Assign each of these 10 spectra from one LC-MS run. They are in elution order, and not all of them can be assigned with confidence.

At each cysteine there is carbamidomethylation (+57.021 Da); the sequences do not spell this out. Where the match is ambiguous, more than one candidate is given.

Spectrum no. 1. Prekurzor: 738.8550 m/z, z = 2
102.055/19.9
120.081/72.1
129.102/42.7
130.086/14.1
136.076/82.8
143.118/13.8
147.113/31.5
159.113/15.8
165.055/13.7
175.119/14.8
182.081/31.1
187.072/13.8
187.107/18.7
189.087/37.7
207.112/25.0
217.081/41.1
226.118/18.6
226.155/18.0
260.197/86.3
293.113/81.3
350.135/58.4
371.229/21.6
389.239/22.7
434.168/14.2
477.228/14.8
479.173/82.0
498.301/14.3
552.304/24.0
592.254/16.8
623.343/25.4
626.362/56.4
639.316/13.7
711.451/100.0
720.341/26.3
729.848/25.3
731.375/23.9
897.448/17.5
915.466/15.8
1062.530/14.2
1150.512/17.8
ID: QPAPKPEPSFSEY - uncertain
Peak identities: y1 +Y at 182.081 | b2 +QP at 226.118 | y2-H2O at 293.113 | b7-NH3 at 731.375 | b9-NH3 at 915.466 | b10-NH3 at 1062.530 | b12-H2O++ at 639.316 | parent-H2O++ at 729.848 | Imm-E at 102.055 | Imm-F at 120.081 | Imm-Y at 136.076

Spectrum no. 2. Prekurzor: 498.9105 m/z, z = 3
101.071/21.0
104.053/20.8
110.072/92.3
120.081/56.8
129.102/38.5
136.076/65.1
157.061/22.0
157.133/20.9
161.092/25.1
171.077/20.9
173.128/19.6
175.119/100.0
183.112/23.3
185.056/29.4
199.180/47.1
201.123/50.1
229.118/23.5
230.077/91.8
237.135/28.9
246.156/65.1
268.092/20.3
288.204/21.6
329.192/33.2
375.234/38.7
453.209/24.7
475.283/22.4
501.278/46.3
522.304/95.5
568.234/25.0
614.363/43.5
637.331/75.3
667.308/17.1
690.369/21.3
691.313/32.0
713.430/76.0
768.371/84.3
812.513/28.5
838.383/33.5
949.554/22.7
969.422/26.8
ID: ILGNQMFTHYDR - probable
Calculated monoisotopic mass: 1493.7085 Da
Explained intensity: 32%
Organism: Homo sapiens
Peak identities: y1 +R at 175.119 | y3 +YD at 453.209 | y5 +TH at 691.313 | y6 +F at 838.383 | y7 +M at 969.422 | a2 at 199.180 | Imm-Q at 101.071 | Imm-M at 104.053 | Imm-H at 110.072 | Imm-F at 120.081 | Imm-Y at 136.076

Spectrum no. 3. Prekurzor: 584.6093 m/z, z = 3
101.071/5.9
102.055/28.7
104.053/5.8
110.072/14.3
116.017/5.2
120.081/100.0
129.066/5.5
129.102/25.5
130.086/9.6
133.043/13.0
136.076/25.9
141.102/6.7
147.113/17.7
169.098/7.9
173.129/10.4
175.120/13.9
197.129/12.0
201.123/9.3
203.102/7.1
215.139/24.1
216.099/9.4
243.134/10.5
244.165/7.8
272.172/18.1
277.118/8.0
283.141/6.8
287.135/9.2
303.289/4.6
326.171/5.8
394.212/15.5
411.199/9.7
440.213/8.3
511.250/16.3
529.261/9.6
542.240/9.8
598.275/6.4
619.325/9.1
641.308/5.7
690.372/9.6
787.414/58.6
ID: EITNACFEPANQMVK - probable
Calculated monoisotopic mass: 1750.8018 Da
Explained intensity: 74%
Peak identities: y1 +K at 147.113 | y5 at 619.325 | y7 +PA at 787.414 | y7++ at 394.212 | b2 +EI at 243.134 | b5 +TNA at 529.261 | y1-H2O at 129.102 | y1-NH3 at 130.086 | b3-H2O at 326.171 | b4-H2O at 440.213 | b5-H2O at 511.250 | a1 at 102.055 | a2 at 215.139 | int. PA-CO at 141.102 | int. PA at 169.098 | int. TN at 216.099 | int. FE at 277.118 | int. PAN at 283.141 | int. TNA at 287.135 | int. PANQ at 411.199 | int. PANQM at 542.240 | int. PANQMV at 641.308 | Imm-Q at 101.071 | Imm-M at 104.053 | Imm-F at 120.081 | Imm-C(cam) at 133.043

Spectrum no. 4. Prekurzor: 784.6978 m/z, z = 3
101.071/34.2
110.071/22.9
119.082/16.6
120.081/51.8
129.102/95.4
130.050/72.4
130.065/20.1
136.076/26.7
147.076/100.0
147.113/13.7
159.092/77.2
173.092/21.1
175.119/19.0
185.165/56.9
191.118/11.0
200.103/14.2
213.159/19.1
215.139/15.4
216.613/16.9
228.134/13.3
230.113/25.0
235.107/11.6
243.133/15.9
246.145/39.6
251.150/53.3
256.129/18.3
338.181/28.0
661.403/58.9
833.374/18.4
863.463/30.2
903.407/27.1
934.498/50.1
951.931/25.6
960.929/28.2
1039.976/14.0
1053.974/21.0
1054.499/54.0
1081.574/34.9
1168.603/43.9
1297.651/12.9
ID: LHSLGPEDEGVYHCAPSAWVQ - probable
Calculated monoisotopic mass: 2351.0641 Da
Explained intensity: 44%
Organism: Homo sapiens
Peak identities: y1 +Q at 147.076 | y2 +V at 246.145 | b2 +LH at 251.150 | b3 +S at 338.181 | b15++ at 833.374 | b18++ +PSA at 960.929 | b19++ +W at 1053.974 | y1-NH3 at 130.050 | y2-H2O at 228.134 | b18-H2O++ at 951.931 | int. APS at 256.129 | Imm-Q at 101.071 | Imm-H at 110.071 | Imm-Y at 136.076 | Imm-W at 159.092

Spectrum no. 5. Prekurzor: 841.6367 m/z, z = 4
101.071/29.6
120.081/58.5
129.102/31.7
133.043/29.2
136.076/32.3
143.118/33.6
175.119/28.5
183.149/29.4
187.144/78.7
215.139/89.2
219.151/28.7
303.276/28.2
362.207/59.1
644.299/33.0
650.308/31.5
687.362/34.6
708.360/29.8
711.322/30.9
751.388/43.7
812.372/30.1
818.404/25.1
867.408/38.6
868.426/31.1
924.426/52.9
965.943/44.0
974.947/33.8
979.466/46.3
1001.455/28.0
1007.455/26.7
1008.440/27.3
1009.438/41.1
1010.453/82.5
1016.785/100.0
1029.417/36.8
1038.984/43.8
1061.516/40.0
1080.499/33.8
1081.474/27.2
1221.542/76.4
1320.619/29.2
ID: GLTEGLHGFHVHEFGDNTAGCTSAGPHFNPLS - probable
Calculated monoisotopic mass: 3362.5163 Da
Explained intensity: 41%
Organism: Homo sapiens
Peak identities: y8 at 868.426 | y12++ at 644.299 | b7 at 708.360 | b16++ at 867.408 | b17++ +N at 924.426 | b18++ +T at 974.947 | b18+++ at 650.308 | b19++ +A at 1010.453 | b20++ +G at 1038.984 | b29+++ at 1016.785 | b18-H2O++ at 965.943 | b19-H2O++ at 1001.455 | a2 at 143.118 | Imm-F at 120.081 | Imm-C(cam) at 133.043

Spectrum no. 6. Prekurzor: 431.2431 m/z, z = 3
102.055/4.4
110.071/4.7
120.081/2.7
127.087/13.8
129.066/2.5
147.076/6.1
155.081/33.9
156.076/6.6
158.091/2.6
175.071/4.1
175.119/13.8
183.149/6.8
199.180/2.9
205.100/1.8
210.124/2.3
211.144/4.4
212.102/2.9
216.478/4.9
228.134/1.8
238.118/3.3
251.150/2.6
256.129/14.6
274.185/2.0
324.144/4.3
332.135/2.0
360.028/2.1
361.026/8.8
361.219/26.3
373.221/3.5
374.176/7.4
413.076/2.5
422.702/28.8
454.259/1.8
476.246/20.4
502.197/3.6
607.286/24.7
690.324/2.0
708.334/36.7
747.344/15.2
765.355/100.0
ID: SSPLIQFHLLH - outside chance
Peak identities: y1 +H at 156.076 | y7++ at 454.259 | y9+++ +PL at 373.221 | b2 +SS at 175.071 | y2-H2O at 251.150 | a2 at 147.076 | Imm-H at 110.071 | Imm-F at 120.081

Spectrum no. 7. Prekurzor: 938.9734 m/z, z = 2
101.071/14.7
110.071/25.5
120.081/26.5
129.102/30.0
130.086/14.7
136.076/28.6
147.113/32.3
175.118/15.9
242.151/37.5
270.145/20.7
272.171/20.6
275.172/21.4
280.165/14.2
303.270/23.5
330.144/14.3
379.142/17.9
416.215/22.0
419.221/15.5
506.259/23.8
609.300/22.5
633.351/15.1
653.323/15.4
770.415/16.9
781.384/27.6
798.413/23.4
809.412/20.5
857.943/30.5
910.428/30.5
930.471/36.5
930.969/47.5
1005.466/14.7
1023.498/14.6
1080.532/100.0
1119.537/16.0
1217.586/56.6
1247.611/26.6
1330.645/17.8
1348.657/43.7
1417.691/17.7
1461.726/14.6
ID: SSIQITGALEDQMN[+0.9840]QLK - outside chance or SSIQITGALEDQ[+0.9840]MNQLK - outside chance
The fragments leave the site open.
Peak identities (first sequence): y1 +K at 147.113 | y9 at 1119.537 | y13 at 1461.726 | b4 at 416.215 | y1-H2O at 129.102 | y1-NH3 at 130.086 | b3-H2O at 270.145 | int. GAL at 242.151 | Imm-Q at 101.071

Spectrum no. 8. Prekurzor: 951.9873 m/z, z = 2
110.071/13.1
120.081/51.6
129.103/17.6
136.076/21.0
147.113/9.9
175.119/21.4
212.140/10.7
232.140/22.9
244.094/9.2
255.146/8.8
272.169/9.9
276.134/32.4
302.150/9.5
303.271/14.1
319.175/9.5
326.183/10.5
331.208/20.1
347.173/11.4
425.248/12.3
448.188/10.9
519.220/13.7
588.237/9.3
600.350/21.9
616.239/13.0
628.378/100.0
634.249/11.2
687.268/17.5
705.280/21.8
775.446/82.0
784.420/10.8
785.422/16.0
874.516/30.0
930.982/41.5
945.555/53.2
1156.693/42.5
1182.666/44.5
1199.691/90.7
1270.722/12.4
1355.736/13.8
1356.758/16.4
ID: AGFAGDDAPRAVFPSIVGR - probable
Calculated monoisotopic mass: 1901.9748 Da
Explained intensity: 53%
Peak identities: y1 +R at 175.119 | y2 +G at 232.140 | y3 +V at 331.208 | y6 +PSI at 628.378 | y7 +F at 775.446 | y8 +V at 874.516 | y9 +A at 945.555 | b3 +AGF at 276.134 | b4 +A at 347.173 | b6 +GD at 519.220 | b7 +D at 634.249 | b8 +A at 705.280 | b7-H2O at 616.239 | b8-H2O at 687.268 | a4 at 319.175 | int. AGD at 244.094 | Imm-F at 120.081

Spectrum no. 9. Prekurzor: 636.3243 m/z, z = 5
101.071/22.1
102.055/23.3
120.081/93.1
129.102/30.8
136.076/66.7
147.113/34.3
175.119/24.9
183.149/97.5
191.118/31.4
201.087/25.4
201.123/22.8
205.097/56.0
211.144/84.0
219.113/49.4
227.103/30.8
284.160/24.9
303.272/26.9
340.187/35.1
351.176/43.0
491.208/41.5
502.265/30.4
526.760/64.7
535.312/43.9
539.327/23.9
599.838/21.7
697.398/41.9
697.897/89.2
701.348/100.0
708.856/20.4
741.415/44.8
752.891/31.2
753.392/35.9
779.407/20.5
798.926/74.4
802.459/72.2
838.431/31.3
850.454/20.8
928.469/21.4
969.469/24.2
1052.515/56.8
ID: YASICQQN[+0.9840]GIVPIVEPEILPDGDHDLKR - uncertain
Peak identities: y1 +R at 175.119 | y9 at 1052.515 | y9++ at 526.760 | y13++ at 752.891 | y13+++ at 502.265 | Imm-Q at 101.071 | Imm-E at 102.055 | Imm-Y at 136.076 | y13++ 13C at 753.392

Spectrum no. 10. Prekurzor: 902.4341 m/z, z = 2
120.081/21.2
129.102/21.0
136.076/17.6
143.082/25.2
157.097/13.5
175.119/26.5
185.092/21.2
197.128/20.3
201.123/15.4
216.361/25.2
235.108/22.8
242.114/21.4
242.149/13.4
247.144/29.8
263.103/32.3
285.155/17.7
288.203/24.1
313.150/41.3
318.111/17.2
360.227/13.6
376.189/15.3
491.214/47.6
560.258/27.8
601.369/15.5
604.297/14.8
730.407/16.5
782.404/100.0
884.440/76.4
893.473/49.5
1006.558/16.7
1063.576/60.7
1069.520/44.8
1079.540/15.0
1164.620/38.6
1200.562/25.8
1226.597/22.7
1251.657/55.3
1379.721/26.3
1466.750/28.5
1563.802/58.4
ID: DFLDIMGQPINPQCR - secure
Calculated monoisotopic mass: 1802.8444 Da
Explained intensity: 32%
Organism: Homo sapiens
Peak identities: y1 +R at 175.119 | y4 +PQC at 560.258 | y7 +PIN at 884.440 | y9 +GQ at 1069.520 | y10 +M at 1200.562 | b2 +DF at 263.103 | b3 +L at 376.189 | b4 +D at 491.214 | b5 +I at 604.297 | b11-H2O at 1226.597 | a2 at 235.108 | Imm-F at 120.081

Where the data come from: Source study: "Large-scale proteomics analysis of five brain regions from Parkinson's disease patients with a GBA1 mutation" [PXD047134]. Sample origin: Homo sapiens. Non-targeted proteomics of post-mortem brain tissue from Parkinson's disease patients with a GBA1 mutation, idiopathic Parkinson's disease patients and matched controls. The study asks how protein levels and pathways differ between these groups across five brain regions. Conditions of this sample: material: brain tissue; clinical group: idiopathic Parkinson's disease. Proteins were digested with trypsin. Measured on Q Exactive HF (HCD).